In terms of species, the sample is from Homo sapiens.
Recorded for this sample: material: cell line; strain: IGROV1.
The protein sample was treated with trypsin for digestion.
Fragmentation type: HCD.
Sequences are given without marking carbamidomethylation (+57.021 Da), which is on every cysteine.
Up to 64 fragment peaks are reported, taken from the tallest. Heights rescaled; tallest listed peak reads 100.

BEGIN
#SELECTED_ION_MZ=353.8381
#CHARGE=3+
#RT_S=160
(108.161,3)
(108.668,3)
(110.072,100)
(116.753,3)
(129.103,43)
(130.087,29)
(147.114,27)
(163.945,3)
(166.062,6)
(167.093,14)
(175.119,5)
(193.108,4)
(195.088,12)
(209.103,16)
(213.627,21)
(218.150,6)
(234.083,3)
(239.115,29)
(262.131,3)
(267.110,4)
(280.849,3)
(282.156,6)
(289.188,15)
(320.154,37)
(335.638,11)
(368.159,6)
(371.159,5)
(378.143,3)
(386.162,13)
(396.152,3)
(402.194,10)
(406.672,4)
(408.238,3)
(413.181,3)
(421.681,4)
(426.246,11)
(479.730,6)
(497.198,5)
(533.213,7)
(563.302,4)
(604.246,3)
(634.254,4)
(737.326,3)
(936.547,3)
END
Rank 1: THEEHHAAK, confident
Modified residues: none
Intensity explained: 82%
Protein match: ATP-dependent 6-phosphofructokinase, muscle type (PFKM, P08237)
Position in protein: 2-10
Species: Homo sapiens
Neutral mass: 1058.492 Da
Residues whose order the peaks leave open: none
Annotation:
147.114: y1
218.150: y2
289.188: y3
426.246: y4
213.627: y4++
563.302: y5
282.156: y5++
479.730: y8++
320.154: y8+++
239.115: b2
368.159: b3
497.198: b4
634.254: b5
386.162: b6++
421.681: b7++
129.103: y1-H2O
130.087: y1-NH3
408.238: y4-H2O
402.194: y7-H2O++
209.103: int HA
267.110: int HE
378.143: int HEE-H2O
396.152: int HEE
533.213: int HEEH
110.072: immonium H